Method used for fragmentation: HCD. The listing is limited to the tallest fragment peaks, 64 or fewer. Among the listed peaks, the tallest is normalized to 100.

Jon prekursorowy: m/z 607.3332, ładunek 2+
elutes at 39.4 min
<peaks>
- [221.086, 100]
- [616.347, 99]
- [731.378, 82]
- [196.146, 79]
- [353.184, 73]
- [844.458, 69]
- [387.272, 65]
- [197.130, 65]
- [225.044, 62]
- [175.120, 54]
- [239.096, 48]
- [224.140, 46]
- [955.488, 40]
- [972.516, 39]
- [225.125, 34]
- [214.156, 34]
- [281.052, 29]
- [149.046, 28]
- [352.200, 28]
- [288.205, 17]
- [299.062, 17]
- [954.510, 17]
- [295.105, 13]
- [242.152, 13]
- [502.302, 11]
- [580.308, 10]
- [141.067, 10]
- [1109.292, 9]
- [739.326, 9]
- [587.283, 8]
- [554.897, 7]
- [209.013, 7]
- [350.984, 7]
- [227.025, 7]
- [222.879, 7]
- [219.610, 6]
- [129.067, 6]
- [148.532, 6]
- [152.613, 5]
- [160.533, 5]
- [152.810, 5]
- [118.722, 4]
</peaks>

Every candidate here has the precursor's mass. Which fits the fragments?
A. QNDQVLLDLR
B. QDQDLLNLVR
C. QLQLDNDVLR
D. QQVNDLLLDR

C, sequence QLQLDNDVLR.

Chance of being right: 99%
What each peak is:
616.347  y5
731.378  y6
353.184  b3-NH3
844.458  y7
387.272  y3
175.120  y1
224.140  b2-H2O
955.488  y8-NH3
972.516  y8
225.125  b2-NH3
214.156  a2
352.200  b3-H2O
288.205  y2
954.510  y8-H2O
242.152  b2
502.302  y4
580.308  b5-H2O